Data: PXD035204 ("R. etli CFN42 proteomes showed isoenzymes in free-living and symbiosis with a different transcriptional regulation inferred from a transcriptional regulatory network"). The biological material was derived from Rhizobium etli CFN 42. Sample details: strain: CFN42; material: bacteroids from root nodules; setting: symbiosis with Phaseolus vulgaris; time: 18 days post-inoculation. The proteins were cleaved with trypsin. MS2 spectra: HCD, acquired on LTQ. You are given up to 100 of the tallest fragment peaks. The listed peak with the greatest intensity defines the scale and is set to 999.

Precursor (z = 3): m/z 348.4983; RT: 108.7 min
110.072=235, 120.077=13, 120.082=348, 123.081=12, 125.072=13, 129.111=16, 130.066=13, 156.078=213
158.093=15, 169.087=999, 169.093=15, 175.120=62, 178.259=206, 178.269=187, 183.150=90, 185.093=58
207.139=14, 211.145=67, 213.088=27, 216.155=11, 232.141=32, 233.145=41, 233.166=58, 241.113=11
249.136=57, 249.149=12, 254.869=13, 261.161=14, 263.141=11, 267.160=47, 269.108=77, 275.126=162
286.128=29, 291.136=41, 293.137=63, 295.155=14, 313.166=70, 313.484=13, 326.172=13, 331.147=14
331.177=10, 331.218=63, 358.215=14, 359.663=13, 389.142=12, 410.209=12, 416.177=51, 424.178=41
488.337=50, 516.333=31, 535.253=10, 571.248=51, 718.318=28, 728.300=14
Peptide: DPIFFMHH
Match probability: 0.99
PTMs: none
Molecular formula: C50H66N12O11S
Cleavages seen: 6 of 7
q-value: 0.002
Protein match: Monophenol monooxygenase protein (RHE_PD00076, Q8KIL0)
Position in protein: 341-348
Taxon: Rhizobium etli
Peptide ends: one end was not made by the enzyme
Fragment ions: 156.08 is y1, 293.14 is y2, 424.18 is y3, 571.25 is y4, 286.13 is y4^2, 718.32 is y5, 359.66 is y5^2, 213.09 is b2, 326.17 is b3, 275.13 is y2-H2O, 185.09 is a2, 358.22 is internal PIF, 416.18 is internal FMH, 110.07 is immonium H, 120.08 is immonium F